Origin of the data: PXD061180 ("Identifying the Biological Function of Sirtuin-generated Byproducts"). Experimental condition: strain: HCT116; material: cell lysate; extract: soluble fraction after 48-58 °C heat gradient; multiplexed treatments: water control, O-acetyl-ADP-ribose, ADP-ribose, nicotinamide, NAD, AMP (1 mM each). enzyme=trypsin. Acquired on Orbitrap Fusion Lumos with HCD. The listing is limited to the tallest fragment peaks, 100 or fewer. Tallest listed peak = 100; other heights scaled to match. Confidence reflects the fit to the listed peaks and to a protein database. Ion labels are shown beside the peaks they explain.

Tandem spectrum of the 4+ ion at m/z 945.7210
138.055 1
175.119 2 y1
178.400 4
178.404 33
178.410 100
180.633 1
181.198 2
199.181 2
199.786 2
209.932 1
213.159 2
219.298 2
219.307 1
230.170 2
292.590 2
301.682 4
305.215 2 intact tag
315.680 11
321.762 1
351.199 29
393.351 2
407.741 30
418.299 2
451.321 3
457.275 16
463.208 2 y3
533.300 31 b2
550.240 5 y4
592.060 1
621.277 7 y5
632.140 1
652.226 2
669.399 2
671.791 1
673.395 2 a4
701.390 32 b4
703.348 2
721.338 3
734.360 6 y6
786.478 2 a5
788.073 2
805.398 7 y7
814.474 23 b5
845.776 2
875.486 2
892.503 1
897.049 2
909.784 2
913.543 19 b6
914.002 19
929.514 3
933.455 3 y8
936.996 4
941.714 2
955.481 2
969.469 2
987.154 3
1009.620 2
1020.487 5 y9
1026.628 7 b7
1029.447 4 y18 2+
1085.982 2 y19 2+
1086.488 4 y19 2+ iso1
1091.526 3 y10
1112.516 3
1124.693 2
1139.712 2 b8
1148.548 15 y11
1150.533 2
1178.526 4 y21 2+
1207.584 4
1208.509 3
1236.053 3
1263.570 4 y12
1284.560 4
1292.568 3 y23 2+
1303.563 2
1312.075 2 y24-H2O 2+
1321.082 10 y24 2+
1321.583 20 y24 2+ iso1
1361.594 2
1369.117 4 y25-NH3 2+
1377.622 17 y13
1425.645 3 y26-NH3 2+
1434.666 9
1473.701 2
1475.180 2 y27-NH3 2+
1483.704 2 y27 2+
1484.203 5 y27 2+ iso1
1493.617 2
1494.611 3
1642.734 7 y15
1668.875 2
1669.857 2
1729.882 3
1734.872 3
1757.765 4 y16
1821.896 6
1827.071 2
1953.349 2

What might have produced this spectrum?
[TMTpro]-NNPAIVIIGNNGQIHYDHQNDGASQALASC[Carbamidomethyl]QR
Certainty: near certain

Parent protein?
Protein ERGIC-53 (LMAN1, P49257), residues 161 to 192.